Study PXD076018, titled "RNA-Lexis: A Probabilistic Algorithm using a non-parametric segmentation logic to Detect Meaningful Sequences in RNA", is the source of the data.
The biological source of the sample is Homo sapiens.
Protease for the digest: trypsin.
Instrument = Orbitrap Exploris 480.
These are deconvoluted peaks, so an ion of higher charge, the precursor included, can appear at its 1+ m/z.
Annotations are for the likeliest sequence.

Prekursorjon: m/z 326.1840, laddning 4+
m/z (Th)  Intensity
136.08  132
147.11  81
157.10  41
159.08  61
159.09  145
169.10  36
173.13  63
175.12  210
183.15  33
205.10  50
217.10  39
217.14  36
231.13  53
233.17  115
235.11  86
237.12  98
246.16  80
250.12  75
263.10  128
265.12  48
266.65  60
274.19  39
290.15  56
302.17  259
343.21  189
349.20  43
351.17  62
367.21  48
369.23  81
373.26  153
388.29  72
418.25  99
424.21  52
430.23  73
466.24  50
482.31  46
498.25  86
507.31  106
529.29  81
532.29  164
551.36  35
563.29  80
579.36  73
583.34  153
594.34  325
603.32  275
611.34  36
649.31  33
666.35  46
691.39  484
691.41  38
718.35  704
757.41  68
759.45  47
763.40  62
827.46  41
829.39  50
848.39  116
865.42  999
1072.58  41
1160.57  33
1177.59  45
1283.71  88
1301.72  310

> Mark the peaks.
147.11 -> y1 +K; 507.31 -> y4 +GFR; 594.34 -> y5 +S; 691.39 -> y6 +P; 1072.58 -> y9 +HML; 367.21 -> b3 +TKH; 498.25 -> b4 +M; 611.34 -> b5 +L; 349.20 -> b3-H2O; 583.34 -> a5; 1301.72 -> prec

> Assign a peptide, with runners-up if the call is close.
1. TKHMLPSGFRK 0.99

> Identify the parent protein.
Large ribosomal subunit protein eL32 (RPL32, P62910), residues 66 to 76.

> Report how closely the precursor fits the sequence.
The mass error is -0.4 ppm, as the calculated m/z is 326.1841.

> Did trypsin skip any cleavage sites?
Count: 2. Location: after K2 and R10.

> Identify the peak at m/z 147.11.
The annotation at m/z 147.11 is y1, which stands for the last residue (K), charge 1+.